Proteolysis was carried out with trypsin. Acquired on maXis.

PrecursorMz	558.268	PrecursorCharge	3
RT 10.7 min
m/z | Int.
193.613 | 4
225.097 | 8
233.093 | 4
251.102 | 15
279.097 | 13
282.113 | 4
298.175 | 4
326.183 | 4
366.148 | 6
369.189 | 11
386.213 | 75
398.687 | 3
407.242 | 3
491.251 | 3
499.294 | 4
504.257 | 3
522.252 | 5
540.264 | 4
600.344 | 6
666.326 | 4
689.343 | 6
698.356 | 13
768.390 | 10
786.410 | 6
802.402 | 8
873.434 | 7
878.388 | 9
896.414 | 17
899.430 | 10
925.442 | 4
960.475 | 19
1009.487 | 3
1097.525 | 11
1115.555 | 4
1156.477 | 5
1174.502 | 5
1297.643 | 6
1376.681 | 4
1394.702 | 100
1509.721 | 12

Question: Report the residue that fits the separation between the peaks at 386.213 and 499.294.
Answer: A residue mass of 113.084, that of leucine or isoleucine (L/I), matches the observed gap of 113.081.

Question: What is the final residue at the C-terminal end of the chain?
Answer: Arginine (R)

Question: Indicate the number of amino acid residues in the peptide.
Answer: The peptide has 16 residues.

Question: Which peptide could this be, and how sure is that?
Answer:
* YDPSLHSSGETLPGGR - very strong

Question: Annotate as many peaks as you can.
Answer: 1394.702: y14; 386.213: y4; 960.475: y10; 251.102: a2; 279.097: b2; 1509.721: y15; 1097.525: y11; 369.189: y4-NH3; 768.390: y8-H2O; 225.097: internal HS; 873.434: y9; 600.344: y6; 1297.643: y13; 786.410: y8; 689.343: y14-NH3++; 1174.502: b11; 1156.477: b11-H2O; 193.613: y4++; 1376.681: y14-H2O; 540.264: y11-H2O++; 298.175: internal PSL; 499.294: y5

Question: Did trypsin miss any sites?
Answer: No site was missed.

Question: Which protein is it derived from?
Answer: Dipeptide ABC transporter dipeptide-binding (dppA, Q9HMW9), residues 557 to 572 (not unique: other genes encoding it, 1).

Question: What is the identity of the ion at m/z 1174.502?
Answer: m/z 1174.502, ion b11, the first 11 residues (YDPSLHSSGET), charge 1+.